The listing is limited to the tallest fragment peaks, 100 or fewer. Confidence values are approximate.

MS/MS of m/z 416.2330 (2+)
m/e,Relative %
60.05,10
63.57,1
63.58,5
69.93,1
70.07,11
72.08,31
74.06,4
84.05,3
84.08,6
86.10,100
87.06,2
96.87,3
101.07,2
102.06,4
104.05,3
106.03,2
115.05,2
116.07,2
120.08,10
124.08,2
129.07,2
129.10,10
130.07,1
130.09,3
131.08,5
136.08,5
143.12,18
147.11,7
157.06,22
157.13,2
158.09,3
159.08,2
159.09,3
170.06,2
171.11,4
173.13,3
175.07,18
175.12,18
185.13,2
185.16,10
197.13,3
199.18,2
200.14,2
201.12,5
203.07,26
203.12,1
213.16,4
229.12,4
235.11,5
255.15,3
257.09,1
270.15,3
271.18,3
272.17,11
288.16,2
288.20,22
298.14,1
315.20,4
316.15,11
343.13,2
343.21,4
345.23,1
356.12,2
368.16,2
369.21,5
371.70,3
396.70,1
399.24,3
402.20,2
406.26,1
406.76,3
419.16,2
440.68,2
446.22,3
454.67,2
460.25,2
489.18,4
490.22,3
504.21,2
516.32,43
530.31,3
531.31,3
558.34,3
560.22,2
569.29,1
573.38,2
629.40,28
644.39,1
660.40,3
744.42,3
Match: SDLVELR, highly likely, 95%
PTMs: none; Molecular formula: C35H62N10O13; Cleavages seen: 5 of 6; Observed mass: 830.451 Da
Fragment ions: 60.05: a1+ | 72.08: imm V | 84.05: imm E-H2O | 86.10: imm L/I | 102.06: imm E | 158.09: y1-NH3+ | 175.07: a2+ | 175.12: y1+ | 185.16: int. LV-CO | 201.12: int. DL-CO | 203.07: b2+ | 213.16: int. LV | 229.12: int. DL | 271.18: y2-NH3+ | 288.16: a3+ | 288.20: y2+ | 298.14: b3-H2O+ | 315.20: y5++ | 316.15: b3+ | 399.24: y3-H2O+ | 516.32: y4+ | 629.40: y5+ | 744.42: y6+

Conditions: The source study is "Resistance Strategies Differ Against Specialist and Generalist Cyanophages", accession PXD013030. Recorded for this sample: organism: Synechococcus; treatment: cyanophage infection. Digestion protease: trypsin. Data were collected with HCD fragmentation on Q Exactive.